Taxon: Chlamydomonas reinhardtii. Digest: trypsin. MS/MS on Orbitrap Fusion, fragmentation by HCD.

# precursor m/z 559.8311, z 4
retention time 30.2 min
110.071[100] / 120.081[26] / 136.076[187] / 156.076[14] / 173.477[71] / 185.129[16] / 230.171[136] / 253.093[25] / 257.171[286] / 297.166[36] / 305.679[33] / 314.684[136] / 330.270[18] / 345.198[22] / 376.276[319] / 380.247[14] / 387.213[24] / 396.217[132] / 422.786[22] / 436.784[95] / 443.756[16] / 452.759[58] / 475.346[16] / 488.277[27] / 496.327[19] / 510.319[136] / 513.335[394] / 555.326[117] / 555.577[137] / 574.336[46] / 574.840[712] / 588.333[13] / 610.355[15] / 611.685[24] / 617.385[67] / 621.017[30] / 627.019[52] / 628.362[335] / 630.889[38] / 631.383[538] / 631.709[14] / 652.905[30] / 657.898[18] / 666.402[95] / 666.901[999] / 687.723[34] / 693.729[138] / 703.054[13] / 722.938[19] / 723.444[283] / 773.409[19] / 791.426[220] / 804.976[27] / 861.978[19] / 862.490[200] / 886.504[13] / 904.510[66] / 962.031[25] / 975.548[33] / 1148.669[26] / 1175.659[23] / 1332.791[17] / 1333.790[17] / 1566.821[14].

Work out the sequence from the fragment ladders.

Precursor record: m/z 559.8311 | charge 4+ | neutral mass 2235.295 Da.

y ions read from the C-terminal end; the starting point is water plus a proton (19.018):
y1 376.276: +357.258 = K(+229.16)
y2 513.335: +137.059 = H
y3 628.362: +115.027 = D
y4 791.426: +163.064 = Y
y5 904.510: +113.084 = L/I
y6 975.548: +71.038 = A
MH+ exceeds the last y ion by 1260.75, corresponding to residues left unassigned

In the b series, reading runs from the N-terminus and begins at a proton (1.007):
b1 345.198: +344.191 = D with the terminal +229.16
b? 1148.669: +803.471 = residues left unassigned
b? 1332.791: +184.122 = a gap that fits A + L/I (order open)

Between the cleavages of b 1148.669 and y 975.548, by the precursor mass: 113.09 = L/I

So far the sequence reads [TMT6plex]-D(803.471 Da)LALYDHK[TMT6plex], with masses in place of the unread parts. L is written for L/I.

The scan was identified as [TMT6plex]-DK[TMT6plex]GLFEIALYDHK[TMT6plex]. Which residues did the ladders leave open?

The gap of 803.471 is K[TMT6plex]GLFE, calculated 803.474.
Whole peptide: calculated 2235.287 Da, measured 2235.295.

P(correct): 0.99
Fragment annotation: 376.276 y1, 513.335 y2, 257.171 y2++, 628.362 y3, 314.684 y3++, 791.426 y4, 396.217 y4++, 904.510 y5, 452.759 y5++, 975.548 y6, 488.277 y6++, 345.198 b1, 436.784 b4++, 510.319 b5++, 1148.669 b6, 574.840 b6++, 631.383 b7++, 1332.791 b8, 666.901 b8++, 723.444 b9++, 804.976 b10++, 862.490 b11++, 621.017 b12+++, 610.355 y3-H2O, 305.679 y3-H2O++, 773.409 y4-H2O, 387.213 y4-H2O++, 886.504 y5-H2O, 443.756 y5-H2O++, 657.898 b8-H2O++, 555.326 prec-H2O++++, 555.577 prec-NH3++++, 185.129 IA internal, 253.093 DH internal, 110.071 imm. H, 120.081 imm. F, 136.076 imm. Y, 230.171 intact tag, 1333.790 b8 iso1